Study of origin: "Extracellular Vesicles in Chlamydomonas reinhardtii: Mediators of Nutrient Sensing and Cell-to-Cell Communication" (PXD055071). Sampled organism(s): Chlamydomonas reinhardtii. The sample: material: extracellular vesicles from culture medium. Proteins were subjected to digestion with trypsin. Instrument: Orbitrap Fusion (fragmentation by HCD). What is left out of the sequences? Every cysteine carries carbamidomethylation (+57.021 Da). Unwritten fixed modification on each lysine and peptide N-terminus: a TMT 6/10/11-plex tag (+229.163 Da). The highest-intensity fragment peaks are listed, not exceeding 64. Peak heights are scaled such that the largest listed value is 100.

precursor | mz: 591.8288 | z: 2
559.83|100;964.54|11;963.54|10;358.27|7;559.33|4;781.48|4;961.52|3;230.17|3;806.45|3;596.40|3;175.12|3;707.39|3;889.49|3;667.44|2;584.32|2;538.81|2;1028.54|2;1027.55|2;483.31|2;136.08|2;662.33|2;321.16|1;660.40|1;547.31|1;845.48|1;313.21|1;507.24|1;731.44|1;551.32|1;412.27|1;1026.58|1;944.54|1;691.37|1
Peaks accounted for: 175.12 = y1 +R | 707.39 = y6 | 806.45 = y7 +V | 547.31 = b3 +M[Oxidation]VA | 660.40 = b4 +I | 731.44 = b5 +A | 845.48 = b6 +N | 321.16 = y2-NH3 | 412.27 = b2-CH4SO | 483.31 = b3-CH4SO | 596.40 = b4-CH4SO | 667.44 = b5-CH4SO | 781.48 = b6-CH4SO | 559.83 = precursor-CH4SO++ | 136.08 = imm(Y) | 230.17 = cleaved tag
Ranking:
1. M[Oxidation]VAIANYR [probable]
Chemical formula: C49[13C]4H88N13[15N]O14S | Error: +0.1 ppm | Cleavages seen: 7 of 7 | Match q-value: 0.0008 | Neutral mass: 1181.643 Da | Residues whose order the peaks leave open: none